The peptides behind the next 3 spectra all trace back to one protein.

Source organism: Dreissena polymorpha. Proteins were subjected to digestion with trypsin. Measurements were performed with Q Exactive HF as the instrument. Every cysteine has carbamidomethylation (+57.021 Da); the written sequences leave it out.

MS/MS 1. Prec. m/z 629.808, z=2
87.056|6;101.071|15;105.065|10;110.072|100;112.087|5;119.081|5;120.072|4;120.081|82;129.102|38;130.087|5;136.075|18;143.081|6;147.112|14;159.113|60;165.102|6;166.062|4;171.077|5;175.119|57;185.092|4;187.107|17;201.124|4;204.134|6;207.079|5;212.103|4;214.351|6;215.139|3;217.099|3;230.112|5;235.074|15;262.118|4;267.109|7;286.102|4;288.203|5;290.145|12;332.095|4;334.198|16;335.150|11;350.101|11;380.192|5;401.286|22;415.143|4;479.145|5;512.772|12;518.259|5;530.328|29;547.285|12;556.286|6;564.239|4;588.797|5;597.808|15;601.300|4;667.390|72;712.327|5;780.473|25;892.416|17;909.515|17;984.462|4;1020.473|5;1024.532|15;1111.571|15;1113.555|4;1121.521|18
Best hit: M(ox)SDEIHEIIR, probability 99%
Fragment assignments: imm H = 110.072; imm R-NH3 = 112.087; b2-CH4SO = 171.077; y1 = 175.119; a2 = 207.079; b2 = 235.074; internal HE = 267.109; b3-CH4SO = 286.102; y2 = 288.203; y5++ = 334.198; b3 = 350.101; internal EIH = 380.192; y3 = 401.286; b4-CH4SO = 415.143; b4 = 479.145; y8++ = 512.772; y4 = 530.328; y9-H2O++ = 547.285; y9++ = 556.286; prec-CH4SO++ = 597.808; y5 = 667.390; y6 = 780.473; y7 = 909.515; y8 = 1024.532; y9 = 1111.571

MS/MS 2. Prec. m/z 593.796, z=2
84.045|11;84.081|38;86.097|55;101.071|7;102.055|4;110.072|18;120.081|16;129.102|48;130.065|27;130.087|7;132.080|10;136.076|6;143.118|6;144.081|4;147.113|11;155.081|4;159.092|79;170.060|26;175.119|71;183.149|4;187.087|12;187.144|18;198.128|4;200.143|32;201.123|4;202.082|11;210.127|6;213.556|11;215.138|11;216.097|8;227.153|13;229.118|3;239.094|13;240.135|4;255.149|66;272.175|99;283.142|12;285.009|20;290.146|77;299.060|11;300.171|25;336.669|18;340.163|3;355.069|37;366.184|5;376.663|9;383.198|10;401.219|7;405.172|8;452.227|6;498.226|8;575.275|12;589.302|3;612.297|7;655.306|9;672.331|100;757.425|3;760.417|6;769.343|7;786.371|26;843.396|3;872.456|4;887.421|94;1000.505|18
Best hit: WLTNPGIDDR, probability 99%
Fragment assignments: imm L/I = 86.097; internal PG = 155.081; imm W = 159.092; y1 = 175.119; internal LT-CO = 187.144; internal ID-CO = 201.123; internal LT = 215.138; internal TN = 216.097; internal ID = 229.118; a2 = 272.175; y2 = 290.146; b2 = 300.171; y6++ = 336.669; b3 = 401.219; y3 = 405.172; y5 = 575.275; y6-NH3 = 655.306; y6 = 672.331; y7-NH3 = 769.343; y7 = 786.371; y8 = 887.421; y9 = 1000.505

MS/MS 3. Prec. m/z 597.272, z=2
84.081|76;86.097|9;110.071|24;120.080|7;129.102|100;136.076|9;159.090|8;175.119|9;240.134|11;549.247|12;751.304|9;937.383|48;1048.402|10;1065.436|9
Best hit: KQWSDNMER, probability 99%
Fragment assignments: imm K-NH3 = 84.081; imm W = 159.090; y1 = 175.119; b2-NH3 = 240.134; y4 = 549.247; y6 = 751.304; y7 = 937.383; y8 = 1065.436

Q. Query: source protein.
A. Vinculin (DPMN_012852, A0A9D4N7T8).

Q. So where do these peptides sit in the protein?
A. MSDEIHEIIR (216-225), WLTNPGIDDR (376-385), KQWSDNMER (574-582).

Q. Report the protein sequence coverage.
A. Together they cover 29 out of 1009 residues (3%).